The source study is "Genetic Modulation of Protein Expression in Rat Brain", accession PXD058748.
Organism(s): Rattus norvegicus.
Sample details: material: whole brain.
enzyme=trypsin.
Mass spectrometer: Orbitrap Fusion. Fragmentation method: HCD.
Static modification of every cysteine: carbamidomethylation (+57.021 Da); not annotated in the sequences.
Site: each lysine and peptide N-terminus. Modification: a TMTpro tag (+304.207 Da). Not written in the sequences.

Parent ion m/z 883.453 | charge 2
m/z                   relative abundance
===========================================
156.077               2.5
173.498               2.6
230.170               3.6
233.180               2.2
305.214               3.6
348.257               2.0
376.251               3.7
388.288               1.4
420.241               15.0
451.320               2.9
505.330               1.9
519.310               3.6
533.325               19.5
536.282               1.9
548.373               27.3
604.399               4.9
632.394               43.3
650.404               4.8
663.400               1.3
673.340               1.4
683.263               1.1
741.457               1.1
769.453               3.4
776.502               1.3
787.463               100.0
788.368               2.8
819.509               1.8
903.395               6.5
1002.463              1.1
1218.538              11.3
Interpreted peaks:
  451.320 y1 +K
  548.373 y2 +P
  663.400 y3 +D
  376.251 b1 +A
  536.282 b2 +C
  673.340 b3 +H
  788.368 b4 +D
  903.395 b5 +D
  1002.463 b6 +V
  1218.538 b8 +TD
  348.257 a1
  305.214 intact tag
Candidates, best first: {"ACHDDVTDPK": "99%"}
Modified residues: only the fixed ones
Chemical formula: C62[13C]14H122N16[15N]4O25S
Calculated mass: 1764.8962 Da
Matched intensity: 24%
Cleavages seen: 9 of 9
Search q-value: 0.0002
From protein: Calcium-activated potassium channel subunit alpha-1 (Kcnma1, Q62976)
Position in protein: 684-693
Species: Rattus norvegicus
Neutral mass: 1764.891 Da
Order taken from the database: none